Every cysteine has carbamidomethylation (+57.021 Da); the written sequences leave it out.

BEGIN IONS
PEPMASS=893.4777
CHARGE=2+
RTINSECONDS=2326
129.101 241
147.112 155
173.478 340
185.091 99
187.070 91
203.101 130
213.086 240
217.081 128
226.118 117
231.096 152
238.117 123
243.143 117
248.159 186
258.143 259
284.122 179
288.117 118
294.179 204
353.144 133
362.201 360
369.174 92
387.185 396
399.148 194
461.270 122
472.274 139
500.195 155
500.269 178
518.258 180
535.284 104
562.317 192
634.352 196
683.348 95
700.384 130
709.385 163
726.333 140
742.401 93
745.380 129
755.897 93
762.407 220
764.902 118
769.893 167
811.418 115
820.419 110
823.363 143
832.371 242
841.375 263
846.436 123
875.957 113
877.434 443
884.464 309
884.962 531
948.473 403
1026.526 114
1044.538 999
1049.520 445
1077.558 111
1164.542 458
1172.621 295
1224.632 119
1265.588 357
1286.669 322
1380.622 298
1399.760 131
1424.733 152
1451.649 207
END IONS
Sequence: TGVELNKPTHFTVNTK (prob. 0.99)
Molecular formula: C79H128N22O25; Calculated mass: 1784.9421 Da; Mass error: -0.7 ppm; Intensity explained: 50%; From protein: Filamin-A-like isoform X2 (ROHU_022969, A0A498MUQ8); Protein positions: 861-876; Observed mass: 1784.941 Da
Marked peaks: 1044.54 is y9 | 884.96 is parent-17^2 | 387.19 is b4 | 362.20 is y3 | 1286.67 is y11 | 884.46 is parent-18^2 | 1172.62 is y10 | 258.14 is b3 | 129.10 is y1-18 | 562.32 is y5 | 248.16 is y2 | 500.27 is b5 | 769.89 is b14^2 | 709.39 is y6 | 147.11 is y1 | 1424.73 is b13 | 472.27 is a5 | 1399.76 is y12 | 700.38 is y12^2 | 846.44 is y7 | 461.27 is y4 | 1224.63 is b11 | 764.90 is y13^2 | 243.14 is NK internal | 811.42 is b15-18^2 | 1026.53 is y9-18 | 1077.56 is b10 | 820.42 is b15^2 | 683.35 is PTHFTV internal | 742.40 is b7 | 755.90 is y13-18^2 | 369.17 is b4-18

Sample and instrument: Derived from Labeo rohita. Proteomic comparison of intestine tissue of Labeo rohita (rohu) infected with Aeromonas hydrophila versus PBS-injected controls, sampled 48 hours after challenge. Label-free discovery proteomics on four pooled samples per group, with targeted SRM validation. Experimental condition: material: intestine tissue; treatment: vehicle (PBS injection); time: 48 hours post infection. Digestion protease: trypsin. The spectra come from Orbitrap Fusion, and fragmentation was by HCD.